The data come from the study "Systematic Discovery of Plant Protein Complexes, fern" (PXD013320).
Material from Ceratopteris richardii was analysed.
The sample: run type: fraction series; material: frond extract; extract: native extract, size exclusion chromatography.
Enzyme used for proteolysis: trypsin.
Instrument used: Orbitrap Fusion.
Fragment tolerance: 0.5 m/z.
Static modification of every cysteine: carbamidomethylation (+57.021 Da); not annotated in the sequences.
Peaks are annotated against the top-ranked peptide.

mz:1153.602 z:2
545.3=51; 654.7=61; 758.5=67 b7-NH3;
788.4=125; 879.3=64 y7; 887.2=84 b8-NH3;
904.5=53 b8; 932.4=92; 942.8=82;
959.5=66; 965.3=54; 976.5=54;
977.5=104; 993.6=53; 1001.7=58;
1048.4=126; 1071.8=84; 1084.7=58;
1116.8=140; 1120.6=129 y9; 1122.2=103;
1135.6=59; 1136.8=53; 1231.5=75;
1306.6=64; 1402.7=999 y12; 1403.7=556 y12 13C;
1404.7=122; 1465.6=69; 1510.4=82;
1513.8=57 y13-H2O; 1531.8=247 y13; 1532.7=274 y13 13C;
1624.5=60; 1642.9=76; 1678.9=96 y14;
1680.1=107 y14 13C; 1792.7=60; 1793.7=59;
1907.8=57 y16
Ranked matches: {"LVSVDNFEPGQQLTIEELFK": 0.90}
PTMs: none
Formula: C105H164N24O34
Monoisotopic mass: 2305.1842 Da
Intensity explained: 57%
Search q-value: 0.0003
From protein: Large ribosomal subunit protein uL3c (KP509_08G072800, A0A8T2U6U0)
Measured neutral mass: 2305.189 Da
Residues whose order the peaks leave open: L1-V4, D5-N6, P9-Q11, Q12-L13, T14-K20